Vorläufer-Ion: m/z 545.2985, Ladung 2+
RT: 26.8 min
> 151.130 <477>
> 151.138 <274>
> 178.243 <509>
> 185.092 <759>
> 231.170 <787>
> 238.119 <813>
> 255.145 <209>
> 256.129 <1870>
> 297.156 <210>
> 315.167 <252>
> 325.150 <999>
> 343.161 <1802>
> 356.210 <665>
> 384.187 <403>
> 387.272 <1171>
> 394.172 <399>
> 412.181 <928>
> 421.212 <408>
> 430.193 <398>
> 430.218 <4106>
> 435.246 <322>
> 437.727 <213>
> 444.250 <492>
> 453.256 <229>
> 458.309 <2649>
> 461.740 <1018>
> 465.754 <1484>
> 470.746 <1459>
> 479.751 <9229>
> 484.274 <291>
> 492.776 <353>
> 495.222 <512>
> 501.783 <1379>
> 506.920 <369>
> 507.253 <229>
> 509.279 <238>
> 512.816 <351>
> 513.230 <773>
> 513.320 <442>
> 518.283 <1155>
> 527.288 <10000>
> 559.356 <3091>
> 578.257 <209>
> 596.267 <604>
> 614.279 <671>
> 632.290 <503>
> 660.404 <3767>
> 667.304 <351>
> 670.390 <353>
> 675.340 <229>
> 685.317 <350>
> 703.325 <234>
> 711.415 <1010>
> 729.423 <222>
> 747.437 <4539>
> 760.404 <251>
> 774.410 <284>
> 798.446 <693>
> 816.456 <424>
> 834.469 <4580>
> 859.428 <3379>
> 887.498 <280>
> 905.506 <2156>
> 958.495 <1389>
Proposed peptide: SPASSTTARVI
How sure: 99%
Mods: none
Molecular formula: C45H80N14O17
Theoretical neutral mass: 1088.5826 Da
Bond coverage: 10 of 10
From protein: PDZ and LIM domain protein 1 (PDLIM1, O00151)
Species: Homo sapiens
Observed mass: 1088.582 Da
Matched peaks:
479.751	b10²⁺
834.469	y8
747.437	y7
430.218	b9²⁺
660.404	y6
859.428	b9
559.356	y5
458.309	y4
905.506	y9
256.129	b3
343.161	b4
470.746	b10-H2O²⁺
958.495	b10
501.783	y10²⁺
387.272	y3
325.150	b4-H2O
412.181	b5-H2O
238.119	b3-H2O
231.170	y2
513.230	b6-H2O
185.092	b2
614.279	b7-H2O
632.290	b7
444.250	y9-H2O²⁺
816.456	y8-H2O
421.212	b9-H2O²⁺
430.193	b5
492.776	y10-H2O²⁺
685.317	b8-H2O
887.498	y9-H2O
315.167	a4
703.325	b8
453.256	y9²⁺
729.423	y7-H2O

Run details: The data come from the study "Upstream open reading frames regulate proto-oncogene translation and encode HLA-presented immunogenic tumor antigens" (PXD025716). Sample origin: Homo sapiens. The sample: material: CD34-enriched hematopoietic progenitor cells from mobilized blood; clinical group: benign (no hematological malignancy); extract: HLA class I peptides (W6/32 immunoaffinity); method: nano-LC-MS/MS, Orbitrap Fusion Lumos, CID, positive. Keep in mind that nobody digested this sample with a protease before measuring it. The spectra were recorded with CID fragmentation.